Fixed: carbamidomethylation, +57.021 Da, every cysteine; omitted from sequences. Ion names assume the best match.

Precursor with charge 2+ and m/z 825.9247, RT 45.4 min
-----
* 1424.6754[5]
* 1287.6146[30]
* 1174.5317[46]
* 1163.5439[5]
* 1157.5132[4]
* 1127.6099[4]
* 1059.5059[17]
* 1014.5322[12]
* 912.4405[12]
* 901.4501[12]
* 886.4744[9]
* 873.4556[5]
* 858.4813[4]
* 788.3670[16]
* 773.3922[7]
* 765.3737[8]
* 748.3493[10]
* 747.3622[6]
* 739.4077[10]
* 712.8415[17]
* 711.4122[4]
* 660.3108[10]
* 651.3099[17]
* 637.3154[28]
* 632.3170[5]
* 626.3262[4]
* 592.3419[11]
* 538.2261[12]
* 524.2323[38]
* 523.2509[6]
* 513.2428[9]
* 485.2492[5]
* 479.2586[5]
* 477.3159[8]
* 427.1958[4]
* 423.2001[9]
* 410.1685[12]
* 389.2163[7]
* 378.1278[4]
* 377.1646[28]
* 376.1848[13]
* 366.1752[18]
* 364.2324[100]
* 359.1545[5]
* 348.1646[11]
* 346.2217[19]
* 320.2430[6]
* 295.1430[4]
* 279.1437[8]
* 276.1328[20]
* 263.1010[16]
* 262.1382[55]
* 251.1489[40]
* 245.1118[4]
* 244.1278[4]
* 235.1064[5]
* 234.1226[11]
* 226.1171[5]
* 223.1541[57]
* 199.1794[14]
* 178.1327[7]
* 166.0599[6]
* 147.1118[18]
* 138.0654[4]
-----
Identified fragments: 147.1118 y1, 199.1794 a2, 223.1541 internal-LH-CO, 235.1064 internal-DF-CO, 244.1278 y2-H2O, 245.1118 y2-NH3, 251.1489 internal-LH, 262.1382 y2, 263.1010 internal-DF, 276.1328 internal-FQ, 295.1430 internal-FF, 346.2217 b3-H2O, 359.1545 y3-H2O, 364.2324 b3, 366.1752 internal-HID, 376.1848 internal-IDF, 377.1646 y3, 378.1278 internal-FDD, 389.2163 internal-FQL, 410.1685 internal-DFF, 423.2001 internal-FFQ, 477.3159 b4, 479.2586 internal-LHID, 513.2428 internal-HIDF, 523.2509 internal-IDFF, 524.2323 y4, 538.2261 internal-DFFQ, 592.3419 b5, 637.3154 y5, 711.4122 a6, 712.8415 y11 2+, 739.4077 b6, 747.3622 y6-H2O, 748.3493 y6-NH3, 765.3737 y6, 858.4813 a7, 886.4744 b7, 912.4405 y7, 1014.5322 b8, 1059.5059 y8, 1127.6099 b9, 1157.5132 y9-NH3, 1174.5317 y9, 1287.6146 y10, 1424.6754 y11
Candidate: ILHIDFFQLFDDK - high, 99%
Modifications: none
Molecular formula: C80H115N17O21
Calculated monoisotopic mass: 1649.8453 Da
Mass error: -6.4 ppm
Cleavages seen: 11 of 12
Precursor neutral mass: 1649.835 Da
Order not shown by the fragments: none

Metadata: The sample was sourced from Flavobacterium johnsoniae UW101. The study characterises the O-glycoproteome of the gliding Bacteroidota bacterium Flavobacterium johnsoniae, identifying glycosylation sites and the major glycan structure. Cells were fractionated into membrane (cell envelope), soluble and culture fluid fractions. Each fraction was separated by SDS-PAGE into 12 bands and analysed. Conditions of this sample: strain: UW101; material: soluble fraction; extract: SDS-PAGE gel bands, trypsin digest. The protease used was trypsin. The experiment used Orbitrap Fusion Lumos as its mass spectrometer.